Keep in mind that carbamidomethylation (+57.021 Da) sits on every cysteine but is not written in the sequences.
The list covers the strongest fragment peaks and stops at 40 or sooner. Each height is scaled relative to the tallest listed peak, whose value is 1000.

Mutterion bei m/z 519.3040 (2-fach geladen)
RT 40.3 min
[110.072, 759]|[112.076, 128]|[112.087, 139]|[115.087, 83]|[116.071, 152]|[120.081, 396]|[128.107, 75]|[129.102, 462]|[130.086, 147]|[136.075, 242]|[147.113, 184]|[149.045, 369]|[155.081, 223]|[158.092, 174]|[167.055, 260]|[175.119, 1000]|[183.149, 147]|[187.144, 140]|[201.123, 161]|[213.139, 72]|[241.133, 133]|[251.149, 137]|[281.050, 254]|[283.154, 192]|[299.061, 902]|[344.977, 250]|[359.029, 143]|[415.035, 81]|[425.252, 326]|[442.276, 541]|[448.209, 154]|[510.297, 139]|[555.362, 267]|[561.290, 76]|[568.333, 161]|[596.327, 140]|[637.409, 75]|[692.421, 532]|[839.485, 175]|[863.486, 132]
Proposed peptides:
1. [+42.0106]-RFHLPGIR - strong, 85%
Modifications: acetylation on the N-terminus | Chemical formula: C48H76N16O10 | Calculated mass: 1036.5930 Da | Precursor mass error: +0.4 ppm | Explained intensity: 52% | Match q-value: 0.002 | Measured neutral mass: 1036.593 Da | Stretches of unproven order: P5-I7
Explained peaks: imm. H (110.072), imm. R-NH3 (112.087), imm. F (120.081), internal PG (155.081), y1-NH3+ (158.092), y1+ (175.119), internal HL (251.149), y4-NH3+ (425.252), y4+ (442.276), precursor-H2O++ (510.297), y5+ (555.362), a4+ (568.333), b4+ (596.327), y6+ (692.421), y7+ (839.485), b7+ (863.486)

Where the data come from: The digestion used trypsin. Instrument: Q Exactive (fragmentation by HCD).